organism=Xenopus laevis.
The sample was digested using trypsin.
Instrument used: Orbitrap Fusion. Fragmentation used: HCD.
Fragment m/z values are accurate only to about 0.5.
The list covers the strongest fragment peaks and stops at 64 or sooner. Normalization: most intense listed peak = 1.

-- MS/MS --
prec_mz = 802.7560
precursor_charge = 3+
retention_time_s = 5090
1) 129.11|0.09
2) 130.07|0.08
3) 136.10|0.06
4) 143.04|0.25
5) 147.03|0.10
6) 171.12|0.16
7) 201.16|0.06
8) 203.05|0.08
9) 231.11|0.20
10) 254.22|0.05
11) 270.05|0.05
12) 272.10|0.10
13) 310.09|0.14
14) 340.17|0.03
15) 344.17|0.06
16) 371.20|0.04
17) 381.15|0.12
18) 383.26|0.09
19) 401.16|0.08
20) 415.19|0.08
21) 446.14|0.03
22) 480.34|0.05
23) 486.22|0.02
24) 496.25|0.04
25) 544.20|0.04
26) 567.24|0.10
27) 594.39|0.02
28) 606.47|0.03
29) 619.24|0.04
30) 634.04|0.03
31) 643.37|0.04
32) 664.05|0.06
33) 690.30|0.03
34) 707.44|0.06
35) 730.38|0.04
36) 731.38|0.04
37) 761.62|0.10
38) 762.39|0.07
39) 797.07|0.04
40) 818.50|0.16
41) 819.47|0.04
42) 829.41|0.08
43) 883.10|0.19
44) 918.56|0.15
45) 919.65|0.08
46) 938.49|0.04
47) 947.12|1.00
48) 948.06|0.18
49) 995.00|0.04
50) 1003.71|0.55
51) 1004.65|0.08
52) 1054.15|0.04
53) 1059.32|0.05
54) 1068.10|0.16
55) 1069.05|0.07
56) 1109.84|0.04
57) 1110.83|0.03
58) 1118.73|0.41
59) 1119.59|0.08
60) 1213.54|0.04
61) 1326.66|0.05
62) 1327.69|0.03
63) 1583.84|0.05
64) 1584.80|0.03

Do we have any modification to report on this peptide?
No, there is none to report.

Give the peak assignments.
147.03 -> y1; 310.09 -> y2; 381.15 -> y3; 480.34 -> y4; 567.24 -> y5; 761.62 -> y13(2+); 818.50 -> y14(2+); 883.10 -> y15(2+); 918.56 -> y16(2+); 947.12 -> y17(2+); 1003.71 -> y18(2+); 1068.10 -> y19(2+); 1118.73 -> y20(2+); 171.12 -> b2; 272.10 -> b3; 401.16 -> b4; 129.11 -> y1-18; 383.26 -> b4-18; 496.25 -> b5-18; 143.04 -> a2; 136.10 -> immonium Y

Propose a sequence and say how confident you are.
AVTELGAELSNEERNLLSVAYK, probability 99%

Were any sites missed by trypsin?
Missed cleavage count: 1; located after R14.

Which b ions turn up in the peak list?
b2, b3 and b4.

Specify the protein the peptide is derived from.
14-3-3 protein beta/alpha-A (ywhab-a, Q5XHK2), residues 28 to 49 (not unique: other genes encoding it, 2).